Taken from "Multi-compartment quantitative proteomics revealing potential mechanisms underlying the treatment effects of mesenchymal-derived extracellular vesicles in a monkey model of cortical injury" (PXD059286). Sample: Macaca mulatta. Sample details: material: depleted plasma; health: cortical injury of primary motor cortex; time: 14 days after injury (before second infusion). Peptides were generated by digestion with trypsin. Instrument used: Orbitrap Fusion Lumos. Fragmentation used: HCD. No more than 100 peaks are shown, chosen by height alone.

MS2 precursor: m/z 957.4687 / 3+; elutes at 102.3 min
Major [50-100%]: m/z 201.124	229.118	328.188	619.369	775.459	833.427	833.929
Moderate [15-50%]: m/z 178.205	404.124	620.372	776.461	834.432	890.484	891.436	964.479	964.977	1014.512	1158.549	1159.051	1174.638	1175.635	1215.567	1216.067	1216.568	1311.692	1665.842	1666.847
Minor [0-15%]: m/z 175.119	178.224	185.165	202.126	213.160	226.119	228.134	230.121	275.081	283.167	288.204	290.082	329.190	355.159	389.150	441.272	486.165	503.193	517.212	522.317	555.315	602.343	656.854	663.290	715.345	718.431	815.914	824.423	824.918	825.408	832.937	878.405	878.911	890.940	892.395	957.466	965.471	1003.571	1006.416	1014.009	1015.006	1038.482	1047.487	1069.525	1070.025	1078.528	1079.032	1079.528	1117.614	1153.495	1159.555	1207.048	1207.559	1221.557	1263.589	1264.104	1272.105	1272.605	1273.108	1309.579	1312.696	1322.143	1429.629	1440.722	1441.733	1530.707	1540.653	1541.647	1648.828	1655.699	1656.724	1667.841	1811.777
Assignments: 175.119 y1, 288.204 y2, 522.317 y4, 619.369 y5, 718.431 y6, 775.459 y7, 890.484 y8, 1003.571 y9, 1117.614 y10, 1174.638 y11, 1311.692 y12, 1440.722 y13, 1665.842 y15, 833.427 y15^2, 890.940 y16^2, 964.479 y17^2, 1014.009 y18^2, 1078.528 y19^2, 1158.549 y20^2, 1215.567 y21^2, 1272.105 y22^2, 229.118 b2, 328.188 b3, 441.272 b4, 555.315 b5, 715.345 b6, 602.343 y5-NH3, 1648.828 y15-NH3, 824.423 y15-H2O^2, 1069.525 y19-H2O^2, 1207.048 y21-NH3^2, 1263.589 y22-NH3^2, 201.124 a2, 957.466 prec^3, 185.165 internal LV-CO, 213.160 internal LV, 226.119 internal PQ, 228.134 internal IN, 275.081 internal NC(+57.02), 290.082 internal C(+57.02)E, 355.159 internal PQE, 389.150 internal C(+57.02)EV, 404.124 internal NC(+57.02)E, 503.193 internal NC(+57.02)EV, 202.126 a2+i, 230.121 b2+i, 329.190 b3+i, 620.372 y5+i, 776.461 y7+i, 824.918 y15-H2O^2+i, 833.929 y15^2+i, 834.432 y15^2+2i, 891.436 y16^2+i, 964.977 y17^2+i, 965.471 y17^2+2i, 1014.512 y18^2+i, 1015.006 y18^2+2i, 1070.025 y19-H2O^2+i, 1079.032 y19^2+i, 1079.528 y19^2+2i, 1159.051 y20^2+i, 1159.555 y20^2+2i, 1175.635 y11+i, 1207.559 y21-NH3^2+i, 1216.067 y21^2+i, 1216.568 y21^2+2i, 1272.605 y22^2+i, 1273.108 y22^2+2i, 1312.696 y12+i, 1441.733 y13+i, 1666.847 y15+i, 1667.841 y15+2i
Peptide call: DLVINC(+57.02)EVFDPQEHGNIN(+0.98)GVPPHLR
Reliability: 99%
PTMs: carbamidomethylation on C6 and deamidation on N18
Molecular formula: C125H192N36O40S
Calculated mass: 2869.3817 Da
Mass error: +0.9 ppm
Bond coverage: 21 of 24
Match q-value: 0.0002
Observed mass: 2869.384 Da
Order not shown by the fragments: D1-L2, P11-Q12, P22-H23